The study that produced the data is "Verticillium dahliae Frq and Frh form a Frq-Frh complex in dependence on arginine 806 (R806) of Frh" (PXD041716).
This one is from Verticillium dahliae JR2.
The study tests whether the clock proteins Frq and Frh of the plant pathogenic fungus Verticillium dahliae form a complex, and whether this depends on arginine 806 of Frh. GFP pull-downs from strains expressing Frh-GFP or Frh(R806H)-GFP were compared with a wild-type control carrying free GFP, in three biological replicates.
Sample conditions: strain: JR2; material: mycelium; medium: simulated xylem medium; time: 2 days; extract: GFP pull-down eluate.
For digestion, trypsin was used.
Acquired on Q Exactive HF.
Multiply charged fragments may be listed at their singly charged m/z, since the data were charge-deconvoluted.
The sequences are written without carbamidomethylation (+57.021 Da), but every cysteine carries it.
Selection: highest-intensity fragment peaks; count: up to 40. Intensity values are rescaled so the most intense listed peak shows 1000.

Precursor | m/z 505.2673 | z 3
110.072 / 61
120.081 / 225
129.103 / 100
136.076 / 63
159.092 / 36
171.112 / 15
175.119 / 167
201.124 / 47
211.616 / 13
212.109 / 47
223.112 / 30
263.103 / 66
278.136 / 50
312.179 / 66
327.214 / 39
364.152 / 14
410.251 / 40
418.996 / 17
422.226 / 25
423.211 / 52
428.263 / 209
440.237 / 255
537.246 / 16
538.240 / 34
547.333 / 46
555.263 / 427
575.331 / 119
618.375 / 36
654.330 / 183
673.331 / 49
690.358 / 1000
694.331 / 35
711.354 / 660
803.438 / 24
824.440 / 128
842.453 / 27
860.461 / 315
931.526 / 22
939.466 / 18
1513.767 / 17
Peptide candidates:
* RGLTFDLGVDQHR (near certain)
Mods: none; Chemical formula: C65H104N22O20; Bonds covered: 10 of 12; Residues whose order the peaks leave open: R1-L3
Interpreted peaks: 690.358 (b6+) | 711.354 (y6+) | 555.263 (y4+) | 860.461 (b8+) | 440.237 (y3+) | 120.081 (imm. F) | 428.263 (b4+) | 654.330 (y5+) | 175.119 (y1+) | 824.440 (y7+) | 575.331 (b5+) | 263.103 (internal FD) | 312.179 (y2+) | 110.072 (imm. H) | 423.211 (y3-NH3+) | 278.136 (y4++) | 673.331 (b6-NH3+) | 212.109 (y3-NH3++) | 547.333 (a5+) | 410.251 (b4-H2O+) | 327.214 (b3+) | 694.331 (y6-NH3+) | 538.240 (y4-NH3+) | 842.453 (b8-H2O+) | 422.226 (b8-NH3++) | 803.438 (b7+) | 939.466 (y8+) | 171.112 (internal GL) | 364.152 (internal TFD)